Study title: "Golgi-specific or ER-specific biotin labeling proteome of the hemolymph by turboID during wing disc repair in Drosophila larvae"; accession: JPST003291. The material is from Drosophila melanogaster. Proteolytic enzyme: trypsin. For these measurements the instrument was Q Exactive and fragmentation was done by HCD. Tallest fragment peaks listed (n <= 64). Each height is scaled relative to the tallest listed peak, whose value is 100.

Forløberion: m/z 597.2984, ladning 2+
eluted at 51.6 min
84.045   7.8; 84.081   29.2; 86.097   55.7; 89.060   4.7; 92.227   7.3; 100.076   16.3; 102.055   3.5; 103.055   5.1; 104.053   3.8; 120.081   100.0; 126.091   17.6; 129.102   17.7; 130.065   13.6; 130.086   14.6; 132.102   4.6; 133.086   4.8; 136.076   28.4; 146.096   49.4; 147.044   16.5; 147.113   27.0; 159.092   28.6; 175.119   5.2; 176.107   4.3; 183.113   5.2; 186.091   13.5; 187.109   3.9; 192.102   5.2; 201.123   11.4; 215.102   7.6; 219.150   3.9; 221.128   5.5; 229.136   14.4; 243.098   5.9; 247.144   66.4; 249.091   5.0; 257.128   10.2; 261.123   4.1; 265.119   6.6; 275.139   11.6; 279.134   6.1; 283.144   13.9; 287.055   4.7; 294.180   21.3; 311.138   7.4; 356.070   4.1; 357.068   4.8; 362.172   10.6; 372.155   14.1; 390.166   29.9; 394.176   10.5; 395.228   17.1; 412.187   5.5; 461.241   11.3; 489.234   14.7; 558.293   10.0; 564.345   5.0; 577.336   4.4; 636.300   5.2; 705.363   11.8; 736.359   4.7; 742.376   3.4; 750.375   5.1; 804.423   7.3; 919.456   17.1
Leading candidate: (+26)-FTDVFYTFK
ID confidence: probable, 90%
Also possible: -
Monoisotopic mass: 1192.5805 Da; Mass error: +1.5 ppm; Intensity explained: 65%; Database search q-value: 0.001; Species: Drosophila melanogaster
Peaks accounted for: 84.081 (imm. K-NH3) | 120.081 (imm. F) | 129.102 (y1-H2O) | 130.086 (y1-NH3) | 136.076 (imm. Y) | 146.096 (a1) | 147.113 (y1) | 187.109 (int DV-CO) | 215.102 (int DV) | 247.144 (a2) | 257.128 (b2-H2O) | 265.119 (int YT) | 275.139 (b2) | 283.144 (int FY-CO) | 294.180 (y2) | 311.138 (int FY) | 362.172 (a3) | 372.155 (b3-H2O) | 390.166 (b3) | 394.176 (int FYT-H2O) | 395.228 (y3) | 412.187 (int FYT) | 461.241 (a4) | 489.234 (b4) | 558.293 (y4) | 636.300 (b5) | 705.363 (y5) | 804.423 (y6) | 919.456 (y7)